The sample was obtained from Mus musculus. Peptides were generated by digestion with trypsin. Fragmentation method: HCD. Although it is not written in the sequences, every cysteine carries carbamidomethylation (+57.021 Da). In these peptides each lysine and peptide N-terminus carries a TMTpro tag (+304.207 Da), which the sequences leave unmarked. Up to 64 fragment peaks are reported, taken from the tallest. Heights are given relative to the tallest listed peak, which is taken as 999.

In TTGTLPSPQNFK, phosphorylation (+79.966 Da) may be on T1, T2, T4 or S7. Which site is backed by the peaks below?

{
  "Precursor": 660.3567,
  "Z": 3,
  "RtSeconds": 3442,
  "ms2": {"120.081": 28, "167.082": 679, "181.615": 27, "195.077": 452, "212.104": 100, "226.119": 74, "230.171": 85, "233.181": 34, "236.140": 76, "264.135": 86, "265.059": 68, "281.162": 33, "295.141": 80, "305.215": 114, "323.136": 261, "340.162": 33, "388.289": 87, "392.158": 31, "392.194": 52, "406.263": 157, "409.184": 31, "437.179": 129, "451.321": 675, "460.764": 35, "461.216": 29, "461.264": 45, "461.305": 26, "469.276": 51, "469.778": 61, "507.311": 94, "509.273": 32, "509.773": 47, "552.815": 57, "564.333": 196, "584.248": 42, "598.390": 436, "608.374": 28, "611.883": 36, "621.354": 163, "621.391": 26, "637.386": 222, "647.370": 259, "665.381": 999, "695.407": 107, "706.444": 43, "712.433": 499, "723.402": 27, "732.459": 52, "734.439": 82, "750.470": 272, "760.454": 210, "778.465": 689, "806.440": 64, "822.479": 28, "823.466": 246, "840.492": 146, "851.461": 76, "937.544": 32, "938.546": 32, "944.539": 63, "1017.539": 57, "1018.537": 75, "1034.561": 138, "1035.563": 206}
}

Modification site S7, peptide TTGTLPS[+79.9663]PQNFK. The site that agrees with b4 at 665.381 and b5 at 778.465 is S7 and not T4. Ion evidence (b3 at 564.333, b4 at 665.381 and b5 at 778.465) fits S7, not T2. The fragment evidence, b3 at 564.333, b4 at 665.381 and b5 at 778.465, agrees with S7 but not with T1.

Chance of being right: 0.99
Marked peaks: 120.081 (immonium F); 226.119 (int PQ); 265.059 (int PS[+79.9663]); 305.215 (whole tag); 340.162 (int PQN); 406.263 (b1); 451.321 (y1); 460.764 (y5-17(2+)); 469.276 (y5(2+)); 507.311 (b2); 564.333 (b3); 598.390 (y2); 637.386 (a4); 647.370 (b4-18); 665.381 (b4); 695.407 (y3-17); 712.433 (y3); 750.470 (a5); 760.454 (b5-18); 778.465 (b5); 822.479 (y4-18); 823.466 (y4-17); 840.492 (y4); 937.544 (y5); 938.546 (y5 13C); 944.539 (b7-98)